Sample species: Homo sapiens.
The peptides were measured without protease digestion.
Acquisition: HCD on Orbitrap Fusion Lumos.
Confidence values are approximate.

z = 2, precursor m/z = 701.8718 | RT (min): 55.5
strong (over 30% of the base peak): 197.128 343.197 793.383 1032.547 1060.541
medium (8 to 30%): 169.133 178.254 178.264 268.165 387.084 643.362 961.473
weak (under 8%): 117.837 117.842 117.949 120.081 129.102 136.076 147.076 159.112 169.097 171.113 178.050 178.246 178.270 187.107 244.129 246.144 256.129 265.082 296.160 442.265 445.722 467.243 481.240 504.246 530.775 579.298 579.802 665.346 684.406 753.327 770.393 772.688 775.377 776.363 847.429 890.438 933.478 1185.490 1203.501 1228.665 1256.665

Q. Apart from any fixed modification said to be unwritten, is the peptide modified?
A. None.

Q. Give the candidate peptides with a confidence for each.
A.
1. SSIRSFDPAVPVAG - 99%

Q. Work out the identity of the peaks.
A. 120.081 -> imm F; 147.076 -> y2; 169.097 -> internal PA; 169.133 -> internal VP-CO; 171.113 -> internal AV; 197.128 -> internal VP; 246.144 -> y3; 268.165 -> internal PAV; 343.197 -> y4; 442.265 -> y5; 445.722 -> b8(2+); 481.240 -> b9(2+); 530.775 -> b10(2+); 579.298 -> b11(2+); 579.802 -> b11(2+) iso1; 775.377 -> b7-H2O; 776.363 -> b7-NH3; 793.383 -> b7; 890.438 -> b8; 933.478 -> a9; 961.473 -> b9; 1032.547 -> a10; 1060.541 -> b10; 1228.665 -> y12; 1256.665 -> b12

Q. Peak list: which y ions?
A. y2, y3, y4, y5 and y12.

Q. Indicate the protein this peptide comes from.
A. Receptor-type tyrosine-protein phosphatase kappa (PTPRK, Q15262), residues 529 to 542.

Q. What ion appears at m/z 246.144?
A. Peak at m/z 246.144, assigned y3: the last 3 residues (VAG), charge 1+.

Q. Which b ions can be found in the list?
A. b7, b8, b9, b10, b11 and b12.